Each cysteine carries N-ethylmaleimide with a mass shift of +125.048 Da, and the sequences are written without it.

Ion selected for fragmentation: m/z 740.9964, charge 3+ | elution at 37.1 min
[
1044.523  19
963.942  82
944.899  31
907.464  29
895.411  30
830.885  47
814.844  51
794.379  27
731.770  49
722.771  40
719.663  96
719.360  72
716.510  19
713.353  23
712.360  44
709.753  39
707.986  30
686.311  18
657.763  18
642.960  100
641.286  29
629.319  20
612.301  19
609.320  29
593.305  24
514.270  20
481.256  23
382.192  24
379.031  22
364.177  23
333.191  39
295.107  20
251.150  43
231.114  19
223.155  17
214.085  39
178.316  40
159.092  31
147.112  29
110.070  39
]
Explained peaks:
147.112	y1
333.191	y2
593.305	y4
794.379	y6
907.464	y7
1044.523	y8
830.885	y14++
895.411	y15++
963.942	y16++
642.960	y16+++
295.107	b2
657.763	b11++
814.844	b14++
944.899	b16++
231.114	b2-CH4SO
719.663	precursor-CH4SO+++
110.070	imm(H)
159.092	imm(W)
Leading candidate: FM[Oxidation]HEGSSQQEHLSNPYWK
Confidence in the match: almost certain
Runners-up: none close
Molecular formula: C98H137N27O31S
Precursor error: -0.9 ppm
Cleavages seen: 9 of 17
Precursor neutral mass: 2219.967 Da
Order taken from the database: F1-M2, G5-E10, S13-N14, P15-Y16

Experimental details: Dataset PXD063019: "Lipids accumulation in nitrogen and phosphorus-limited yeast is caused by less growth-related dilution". Species in the dataset: Yarrowia lipolytica and Rhodotorula toruloides. Experimental condition: strain: IFO0880; material: cells; method: label-free data-dependent acquisition, Orbitrap Fusion Lumos. The enzyme used for digestion was trypsin. Fragmented using HCD.